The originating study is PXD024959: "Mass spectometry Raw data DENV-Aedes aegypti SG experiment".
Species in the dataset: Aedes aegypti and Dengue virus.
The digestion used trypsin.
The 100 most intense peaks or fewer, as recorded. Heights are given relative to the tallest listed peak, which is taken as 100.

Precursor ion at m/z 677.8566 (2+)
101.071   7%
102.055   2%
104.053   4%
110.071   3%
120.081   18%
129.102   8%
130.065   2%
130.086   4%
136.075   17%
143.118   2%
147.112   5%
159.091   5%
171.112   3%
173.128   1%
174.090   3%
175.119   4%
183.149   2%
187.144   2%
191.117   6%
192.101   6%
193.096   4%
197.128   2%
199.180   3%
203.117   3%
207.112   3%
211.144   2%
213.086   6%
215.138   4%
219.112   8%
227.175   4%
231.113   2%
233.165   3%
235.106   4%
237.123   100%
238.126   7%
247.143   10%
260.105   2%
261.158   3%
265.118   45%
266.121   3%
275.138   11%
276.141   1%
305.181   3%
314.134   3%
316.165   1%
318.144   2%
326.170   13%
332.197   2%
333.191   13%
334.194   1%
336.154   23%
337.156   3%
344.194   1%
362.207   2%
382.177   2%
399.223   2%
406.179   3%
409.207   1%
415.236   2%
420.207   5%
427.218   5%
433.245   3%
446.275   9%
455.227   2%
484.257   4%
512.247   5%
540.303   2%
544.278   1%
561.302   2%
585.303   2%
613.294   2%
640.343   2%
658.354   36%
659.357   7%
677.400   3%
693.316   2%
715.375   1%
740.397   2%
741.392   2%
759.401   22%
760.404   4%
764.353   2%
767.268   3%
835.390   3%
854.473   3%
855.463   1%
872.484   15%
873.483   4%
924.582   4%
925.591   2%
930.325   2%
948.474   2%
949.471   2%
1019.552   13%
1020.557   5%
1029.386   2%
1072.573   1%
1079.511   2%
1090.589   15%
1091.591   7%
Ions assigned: [(120.081, "Imm-F"), (129.102, "y1-18"), (130.086, "y1-17"), (136.075, "Imm-Y"), (147.112, "y1"), (159.091, "Imm-W"), (187.144, "internal LT-28"), (191.117, "internal AF-28"), (197.128, "internal LT-18"), (207.112, "internal YA-28"), (213.086, "internal PD"), (215.138, "internal LT"), (219.112, "internal AF"), (233.165, "internal FL-28"), (235.106, "internal YA"), (237.123, "a2"), (238.126, "a2 13C"), (261.158, "internal FL"), (265.118, "b2"), (266.121, "b2 13C"), (314.134, "internal TPD"), (316.165, "y2-17"), (318.144, "b3-18"), (326.170, "internal PDL"), (332.197, "internal AFL"), (333.191, "y2"), (334.194, "y2 13C"), (336.154, "b3"), (337.156, "b3 13C"), (344.194, "internal FLT-18"), (362.207, "internal FLT"), (382.177, "internal YAF"), (427.218, "internal LTPD"), (433.245, "internal AFLT"), (446.275, "y3"), (512.247, "internal PDLW"), (544.278, "y4-17"), (561.302, "y4"), (640.343, "y5-18"), (658.354, "y5"), (659.357, "y5 13C"), (741.392, "y6-18"), (759.401, "y6"), (760.404, "y6 13C"), (854.473, "y7-18"), (855.463, "y7-17"), (872.484, "y7"), (873.483, "y7 13C"), (1019.552, "y8"), (1020.557, "y8 13C"), (1072.573, "y9-18"), (1090.589, "y9"), (1091.591, "y9 13C")]
Proposed sequence: TYAFLTPDLWK
Confidence: 99%
Alternative assignments: none close
Formula: C67H95N13O17
Cleavages seen: 9 of 10
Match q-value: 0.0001
From protein: Small ribosomal subunit protein uS5 (AaeL_AAEL010168, A6KVU4)
Taxon: Aedes aegypti